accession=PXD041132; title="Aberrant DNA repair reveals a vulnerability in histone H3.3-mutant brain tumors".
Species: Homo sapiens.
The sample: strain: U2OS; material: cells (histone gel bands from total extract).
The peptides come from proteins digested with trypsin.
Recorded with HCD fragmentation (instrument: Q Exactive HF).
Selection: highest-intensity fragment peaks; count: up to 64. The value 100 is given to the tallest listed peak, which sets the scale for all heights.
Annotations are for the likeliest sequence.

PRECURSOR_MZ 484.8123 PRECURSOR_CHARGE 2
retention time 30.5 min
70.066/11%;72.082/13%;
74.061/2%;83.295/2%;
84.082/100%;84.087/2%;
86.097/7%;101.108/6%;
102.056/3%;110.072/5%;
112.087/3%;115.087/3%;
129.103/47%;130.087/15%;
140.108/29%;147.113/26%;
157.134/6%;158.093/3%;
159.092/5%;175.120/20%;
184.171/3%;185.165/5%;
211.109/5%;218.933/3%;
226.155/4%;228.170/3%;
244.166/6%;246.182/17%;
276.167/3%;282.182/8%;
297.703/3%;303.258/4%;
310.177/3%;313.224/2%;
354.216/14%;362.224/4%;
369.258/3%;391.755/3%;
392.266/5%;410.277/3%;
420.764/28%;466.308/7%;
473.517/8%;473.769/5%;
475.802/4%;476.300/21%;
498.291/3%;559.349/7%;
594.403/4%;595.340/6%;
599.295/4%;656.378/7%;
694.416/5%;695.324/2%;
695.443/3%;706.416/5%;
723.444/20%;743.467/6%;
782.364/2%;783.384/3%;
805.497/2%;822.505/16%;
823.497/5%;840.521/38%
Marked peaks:
- 147.11: y1 +K
- 246.18: y2 +V
- 559.35: y4 +K(+56.03)E
- 743.47: y5 +K(+56.03)
- 840.52: y6 +P
- 420.76: y6++
- 226.16: b2 +KP
- 410.28: b3 +K(+56.03)
- 594.40: b4 +K(+56.03)
- 297.70: b4++
- 723.44: b5 +E
- 362.22: b5++
- 822.51: b6 +V
- 129.10: y1-H2O
- 130.09: y1-NH3
- 228.17: y2-H2O
- 823.50: y6-NH3
- 392.27: b3-H2O
- 706.42: b5-NH3
- 101.11: a1
- 695.44: a5
- 475.80: precursor-H2O++
- 476.30: precursor-NH3++
- 282.18: int PK(+56.03)
- 466.31: int PK(+56.03)K(+56.03)
- 498.29: int K(+56.03)K(+56.03)E
- 694.42: int PK(+56.03)K(+56.03)EV
- 70.07: imm. P
- 72.08: imm. V
- 84.08: imm. K-NH3
- 102.06: imm. E
Hits:
* KPK(+56.03)K(+56.03)EVK (highly likely, 90%)
Formula: C45H81N11O12 | Cleavages seen: 6 of 6 | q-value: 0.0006 | From protein: Large ribosomal subunit protein uL18 (RPL5, P46777) | Location: 256-262